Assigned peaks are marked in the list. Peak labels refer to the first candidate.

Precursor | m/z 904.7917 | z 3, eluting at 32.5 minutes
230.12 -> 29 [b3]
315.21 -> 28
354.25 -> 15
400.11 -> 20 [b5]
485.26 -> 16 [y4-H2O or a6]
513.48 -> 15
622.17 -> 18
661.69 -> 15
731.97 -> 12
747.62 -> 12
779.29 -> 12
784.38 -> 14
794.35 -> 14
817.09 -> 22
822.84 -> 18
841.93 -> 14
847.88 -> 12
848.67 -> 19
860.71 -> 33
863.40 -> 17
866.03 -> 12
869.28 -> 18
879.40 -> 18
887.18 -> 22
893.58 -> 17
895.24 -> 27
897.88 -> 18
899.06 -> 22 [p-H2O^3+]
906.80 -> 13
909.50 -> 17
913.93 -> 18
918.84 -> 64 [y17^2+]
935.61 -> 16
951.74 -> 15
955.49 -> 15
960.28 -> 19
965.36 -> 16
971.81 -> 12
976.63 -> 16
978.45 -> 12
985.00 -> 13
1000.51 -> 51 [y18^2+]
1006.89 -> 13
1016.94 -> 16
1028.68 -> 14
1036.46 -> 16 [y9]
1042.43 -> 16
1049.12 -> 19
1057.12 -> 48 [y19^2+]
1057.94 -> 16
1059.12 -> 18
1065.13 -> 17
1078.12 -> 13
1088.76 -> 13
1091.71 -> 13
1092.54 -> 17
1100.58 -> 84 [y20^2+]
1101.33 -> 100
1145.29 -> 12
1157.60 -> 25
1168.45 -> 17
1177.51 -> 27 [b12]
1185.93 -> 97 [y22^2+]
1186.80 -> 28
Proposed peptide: N[Deamidated]GGLGLSNYSVNNVSAKDLSAFAKER
Match probability: 0.85
Other candidates: something unlisted (0.15)
Molecular formula: C116H186N34O41 | Mass error: +0.7 ppm | Matched intensity: 33% | Cleavages seen: 9 of 25 | Protein: Peptidase_M16 domain-containing protein (ucr-2.1, G5EDD1) | Residues: 183-208 | Taxon: Caenorhabditis elegans | Observed mass: 2711.353 Da | Residues the ladder does not order: N1-G3, S10-N12, N13-K17, D18-R26

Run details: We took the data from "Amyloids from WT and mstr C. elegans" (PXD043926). The sample analysed here came from Caenorhabditis elegans. The sample: strain: N2; genotype: wild type; material: whole worms; time: young adult; extract: amyloid enrichment (water-recovered, NaCl-precipitated insoluble fraction). The digest was prepared with trypsin. Precursors were fragmented using HCD; instrument: Orbitrap Fusion Lumos. Fragment masses are of low resolution, good to about 0.5 m/z.